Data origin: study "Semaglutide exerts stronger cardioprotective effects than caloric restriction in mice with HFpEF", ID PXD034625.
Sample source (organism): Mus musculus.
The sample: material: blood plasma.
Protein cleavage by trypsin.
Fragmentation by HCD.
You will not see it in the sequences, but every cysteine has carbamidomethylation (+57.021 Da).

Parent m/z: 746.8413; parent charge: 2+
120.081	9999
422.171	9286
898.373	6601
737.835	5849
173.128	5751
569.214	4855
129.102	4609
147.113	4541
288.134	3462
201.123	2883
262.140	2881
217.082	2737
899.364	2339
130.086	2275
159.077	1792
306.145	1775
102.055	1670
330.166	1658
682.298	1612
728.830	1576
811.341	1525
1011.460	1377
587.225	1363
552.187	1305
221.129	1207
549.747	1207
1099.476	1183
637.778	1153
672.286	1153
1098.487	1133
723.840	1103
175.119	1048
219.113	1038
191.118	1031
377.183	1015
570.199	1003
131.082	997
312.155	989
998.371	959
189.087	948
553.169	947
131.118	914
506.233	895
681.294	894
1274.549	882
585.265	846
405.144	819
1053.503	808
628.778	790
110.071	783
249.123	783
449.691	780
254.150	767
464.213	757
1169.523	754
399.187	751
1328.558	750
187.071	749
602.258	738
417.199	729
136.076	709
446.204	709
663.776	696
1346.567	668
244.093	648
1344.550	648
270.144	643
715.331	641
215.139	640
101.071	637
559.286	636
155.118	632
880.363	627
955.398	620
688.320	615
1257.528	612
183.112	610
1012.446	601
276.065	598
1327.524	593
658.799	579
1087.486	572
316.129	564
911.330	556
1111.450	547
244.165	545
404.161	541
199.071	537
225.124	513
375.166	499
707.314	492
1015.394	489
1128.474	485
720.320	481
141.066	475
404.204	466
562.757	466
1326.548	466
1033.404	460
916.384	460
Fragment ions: none
Candidate: unknown
Precursor neutral mass: 1491.668 Da